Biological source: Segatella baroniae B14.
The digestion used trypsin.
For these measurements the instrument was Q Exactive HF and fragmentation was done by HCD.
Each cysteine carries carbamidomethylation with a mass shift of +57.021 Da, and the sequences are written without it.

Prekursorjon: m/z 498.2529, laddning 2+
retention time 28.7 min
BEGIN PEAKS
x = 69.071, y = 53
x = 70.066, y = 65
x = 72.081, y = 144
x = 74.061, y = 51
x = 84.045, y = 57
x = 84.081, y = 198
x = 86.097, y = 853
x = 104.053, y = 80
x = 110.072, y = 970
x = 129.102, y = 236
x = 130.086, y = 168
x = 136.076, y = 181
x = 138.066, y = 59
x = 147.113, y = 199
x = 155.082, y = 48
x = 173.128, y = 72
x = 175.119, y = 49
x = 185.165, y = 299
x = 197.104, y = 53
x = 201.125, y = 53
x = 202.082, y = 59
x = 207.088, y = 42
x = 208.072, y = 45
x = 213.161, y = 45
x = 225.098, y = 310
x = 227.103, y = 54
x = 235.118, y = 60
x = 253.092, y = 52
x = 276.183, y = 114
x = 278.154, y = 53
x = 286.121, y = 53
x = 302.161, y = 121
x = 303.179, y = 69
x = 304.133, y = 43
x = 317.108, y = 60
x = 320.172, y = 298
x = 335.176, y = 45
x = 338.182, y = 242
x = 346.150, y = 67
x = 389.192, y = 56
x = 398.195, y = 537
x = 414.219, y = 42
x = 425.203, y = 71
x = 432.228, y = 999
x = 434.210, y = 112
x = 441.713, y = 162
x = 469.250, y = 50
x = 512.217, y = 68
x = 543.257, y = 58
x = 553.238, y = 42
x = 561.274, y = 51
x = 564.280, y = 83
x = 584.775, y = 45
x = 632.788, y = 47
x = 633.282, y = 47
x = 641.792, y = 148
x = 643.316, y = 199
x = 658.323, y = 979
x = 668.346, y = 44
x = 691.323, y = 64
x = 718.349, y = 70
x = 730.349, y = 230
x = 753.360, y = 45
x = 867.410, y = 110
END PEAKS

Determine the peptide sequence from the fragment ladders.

A precursor at m/z 498.2529 with charge 2+ means a neutral mass of 994.491 Da.

Stepping through the y ions from the C-terminus, beginning from water plus a proton (19.018):
y1 147.113: +128.095 = K
y2 278.154: +131.041 = M
y3 335.176: +57.022 = G
y4 432.228: +97.052 = P
y5 561.274: +129.046 = E
y6 658.323: +97.049 = P
Last y ion to whole peptide (MH+): 337.18 = a gap of unknown composition

b-ion ladder, read starting at the N-terminus, from a single proton (1.007):
b2 201.125: +200.118 = a gap, perhaps L/I + S, or T + V
b3 338.182: +137.057 = H
b5 564.280: +226.098 = a gap, perhaps E + P
b7 718.349: +154.069 = a gap, perhaps G + P
MH+ minus water minus the last b ion: 259.14 = a gap, perhaps K + M

What the steps support is [200.118 Da]HPEPGMK; they leave the rest open.

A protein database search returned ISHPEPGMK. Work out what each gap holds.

Gap 200.118 -> IS (200.116)
Peptide mass: 994.491 Da (calculated).

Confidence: 0.99
Marked peaks: 147.11 -> y1; 278.15 -> y2; 335.18 -> y3; 432.23 -> y4; 561.27 -> y5; 658.32 -> y6; 398.20 -> y7++; 441.71 -> y8++; 201.13 -> b2; 338.18 -> b3; 564.28 -> b5; 718.35 -> b7; 425.20 -> b8++; 129.10 -> y1-H2O; 130.09 -> y1-NH3; 414.22 -> y4-H2O; 543.26 -> y5-H2O; 389.19 -> y7-H2O++; 320.17 -> b3-H2O; 643.32 -> b6-H2O; 173.13 -> a2; 155.08 -> int PG; 197.10 -> int SH-CO; 207.09 -> int SH-H2O; 225.10 -> int SH; 227.10 -> int PE; 235.12 -> int HP; 286.12 -> int PGM; 512.22 -> int PEPGM; 70.07 -> imm(P); 84.05 -> imm(E-H2O); 84.08 -> imm(K-NH3); 86.10 -> imm(L/I); 104.05 -> imm(M); 110.07 -> imm(H)